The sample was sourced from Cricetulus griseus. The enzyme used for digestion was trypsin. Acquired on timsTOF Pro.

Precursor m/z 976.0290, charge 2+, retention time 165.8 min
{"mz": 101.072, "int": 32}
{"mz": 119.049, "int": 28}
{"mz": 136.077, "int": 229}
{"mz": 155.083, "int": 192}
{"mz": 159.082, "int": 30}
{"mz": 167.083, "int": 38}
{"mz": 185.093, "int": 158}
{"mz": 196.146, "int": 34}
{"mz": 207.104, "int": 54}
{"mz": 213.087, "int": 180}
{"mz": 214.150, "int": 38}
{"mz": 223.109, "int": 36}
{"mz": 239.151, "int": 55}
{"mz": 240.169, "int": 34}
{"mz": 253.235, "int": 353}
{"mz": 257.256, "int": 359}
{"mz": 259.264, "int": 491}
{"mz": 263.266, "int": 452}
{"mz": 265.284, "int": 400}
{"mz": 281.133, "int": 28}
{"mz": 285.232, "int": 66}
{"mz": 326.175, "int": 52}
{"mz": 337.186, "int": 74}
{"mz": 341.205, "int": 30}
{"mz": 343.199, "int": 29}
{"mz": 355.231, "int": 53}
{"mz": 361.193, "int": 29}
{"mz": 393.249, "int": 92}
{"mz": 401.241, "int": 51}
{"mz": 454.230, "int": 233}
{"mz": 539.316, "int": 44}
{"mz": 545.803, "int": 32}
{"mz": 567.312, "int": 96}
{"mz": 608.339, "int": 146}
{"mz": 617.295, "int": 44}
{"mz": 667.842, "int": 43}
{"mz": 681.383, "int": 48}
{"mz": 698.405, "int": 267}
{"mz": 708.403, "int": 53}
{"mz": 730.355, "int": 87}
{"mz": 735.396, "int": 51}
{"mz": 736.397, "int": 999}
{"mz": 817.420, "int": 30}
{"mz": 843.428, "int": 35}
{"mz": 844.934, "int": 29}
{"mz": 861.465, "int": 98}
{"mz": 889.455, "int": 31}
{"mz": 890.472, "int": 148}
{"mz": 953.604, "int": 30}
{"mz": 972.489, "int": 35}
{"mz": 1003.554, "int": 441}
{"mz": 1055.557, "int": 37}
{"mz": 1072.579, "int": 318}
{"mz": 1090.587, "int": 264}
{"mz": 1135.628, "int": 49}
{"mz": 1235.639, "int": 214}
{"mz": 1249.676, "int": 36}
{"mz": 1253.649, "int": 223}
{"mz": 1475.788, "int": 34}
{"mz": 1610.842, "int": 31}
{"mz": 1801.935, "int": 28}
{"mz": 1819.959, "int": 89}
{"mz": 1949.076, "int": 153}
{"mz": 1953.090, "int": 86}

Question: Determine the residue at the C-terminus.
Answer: L/I = leucine or isoleucine.

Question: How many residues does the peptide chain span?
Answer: Length: 15 residues.

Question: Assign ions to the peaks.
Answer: y6 at 698.405, y7 +Y at 861.465, b3 +[TMTpro]-TAM at 608.339, b4 +Q at 736.397, b6 +PG at 890.472, b7 +I at 1003.554, b8 +S at 1090.587, b9 +Y at 1253.649, b14 at 1819.959, y3-H2O at 355.231, y6-NH3 at 681.383, b8-H2O at 1072.579, b9-H2O at 1235.639, b14-H2O at 1801.935, a4 at 708.403, int. PG at 155.083, int. PD-CO at 185.093, int. PD at 213.087, int. PDIQ at 454.230, int. PDIQL at 567.312, immonium Q at 101.072, immonium Y at 136.077

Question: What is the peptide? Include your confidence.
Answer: [TMTpro]-TAMQPGISYPDIQLL - firm, 99%

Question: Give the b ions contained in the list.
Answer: b3, b4, b6, b7, b8, b9 and b14.

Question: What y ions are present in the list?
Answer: y6 and y7.